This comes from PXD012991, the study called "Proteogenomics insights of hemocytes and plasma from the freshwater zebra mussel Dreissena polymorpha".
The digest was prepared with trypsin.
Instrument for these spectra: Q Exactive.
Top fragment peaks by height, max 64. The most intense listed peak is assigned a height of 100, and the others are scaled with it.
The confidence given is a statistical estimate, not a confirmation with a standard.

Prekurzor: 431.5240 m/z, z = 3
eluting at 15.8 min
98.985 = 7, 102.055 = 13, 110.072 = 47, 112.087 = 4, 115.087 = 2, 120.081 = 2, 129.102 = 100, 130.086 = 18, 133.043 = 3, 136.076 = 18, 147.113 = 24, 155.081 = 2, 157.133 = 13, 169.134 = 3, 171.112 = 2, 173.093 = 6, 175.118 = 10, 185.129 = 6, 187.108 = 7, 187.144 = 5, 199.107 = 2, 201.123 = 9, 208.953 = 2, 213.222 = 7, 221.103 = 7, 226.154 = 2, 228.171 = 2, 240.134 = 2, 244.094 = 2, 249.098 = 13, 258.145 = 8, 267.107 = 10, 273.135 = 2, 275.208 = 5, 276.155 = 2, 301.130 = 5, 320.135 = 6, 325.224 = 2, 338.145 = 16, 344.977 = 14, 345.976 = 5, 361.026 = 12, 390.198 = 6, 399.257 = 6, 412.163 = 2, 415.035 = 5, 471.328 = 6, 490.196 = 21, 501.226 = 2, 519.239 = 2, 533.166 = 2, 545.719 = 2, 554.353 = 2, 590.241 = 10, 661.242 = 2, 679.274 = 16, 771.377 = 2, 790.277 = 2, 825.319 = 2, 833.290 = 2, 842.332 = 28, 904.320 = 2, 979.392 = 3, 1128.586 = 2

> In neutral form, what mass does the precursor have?
1291.550 Da, which is the difference m/z − 1.00728 multiplied by 3.

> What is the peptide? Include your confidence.
LAEHYC[+57.0215]ENEK
Probability correct: 0.99

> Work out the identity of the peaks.
147.113 is y(1) +K | 276.155 is y(2) +E | 390.198 is y(3) +N | 519.239 is y(4) +E | 679.274 is y(5) +C[+57.0215] | 842.332 is y(6) +Y | 979.392 is y(7) +H | 490.196 is y(7)++ | 590.241 is y(9)++ +AE | 185.129 is b(2) +LA | 129.102 is y(1)-H2O | 130.086 is y(1)-NH3 | 258.145 is y(2)-H2O | 501.226 is y(4)-H2O | 545.719 is y(8)-H2O++ | 157.133 is a(2) | 244.094 is internal-EN | 249.098 is internal-EH-H2O | 267.107 is internal-EH | 273.135 is internal-HY-CO | 301.130 is internal-HY | 320.135 is internal-AEH-H2O | 338.145 is internal-AEH | 533.166 is internal-C[+57.0215]ENE | 102.055 is imm. E | 110.072 is imm. H | 133.043 is imm. C(cam) | 136.076 is imm. Y